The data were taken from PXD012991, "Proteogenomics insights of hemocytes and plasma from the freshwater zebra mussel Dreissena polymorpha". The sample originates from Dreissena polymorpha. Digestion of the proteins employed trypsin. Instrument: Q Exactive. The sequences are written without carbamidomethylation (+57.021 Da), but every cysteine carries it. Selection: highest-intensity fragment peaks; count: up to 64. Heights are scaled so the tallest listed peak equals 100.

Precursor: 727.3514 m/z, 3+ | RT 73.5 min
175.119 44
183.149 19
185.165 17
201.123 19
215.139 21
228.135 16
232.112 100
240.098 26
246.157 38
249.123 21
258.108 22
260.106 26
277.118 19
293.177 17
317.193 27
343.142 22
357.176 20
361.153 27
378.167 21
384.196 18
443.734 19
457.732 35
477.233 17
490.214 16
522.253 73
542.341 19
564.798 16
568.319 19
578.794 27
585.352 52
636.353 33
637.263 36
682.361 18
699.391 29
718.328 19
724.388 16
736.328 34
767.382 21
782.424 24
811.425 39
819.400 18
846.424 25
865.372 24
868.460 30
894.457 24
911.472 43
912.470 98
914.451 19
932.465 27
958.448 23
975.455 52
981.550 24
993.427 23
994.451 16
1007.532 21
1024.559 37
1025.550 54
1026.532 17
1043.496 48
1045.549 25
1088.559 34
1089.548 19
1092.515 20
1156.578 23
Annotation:
175.119 y1
246.157 y2
317.193 y3
585.352 y5
293.177 y5(2+)
699.391 y6
846.424 y7
975.455 y8
1088.559 y9
260.106 b2
361.153 b3
637.263 b5
736.328 b6
865.372 b7
993.427 b8
1092.515 b9
568.319 y5-NH3
682.361 y6-NH3
782.424 y7-CH4SO
911.472 y8-CH4SO
958.448 y8-NH3
1024.559 y9-CH4SO
343.142 b3-H2O
490.214 b4-H2O
718.328 b6-H2O
994.451 b17-H2O(2+)
232.112 a2
201.123 internal-VT
228.135 internal-QV
240.098 internal-EQ-H2O
249.123 internal-TF
258.108 internal-EQ
277.118 internal-FE
357.176 internal-VEQ
378.167 internal-TFE
477.233 internal-VTFE
Candidate peptides:
  CVTFEVEQVIEM[Oxidation]NPK[Carbamyl]AAR, probability 0.90
Calculated mass: 2179.0402 Da; Precursor error: -3.6 ppm; Intensity explained: 56%; Bonds covered: 14 of 17; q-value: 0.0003; Neutral mass: 2179.032 Da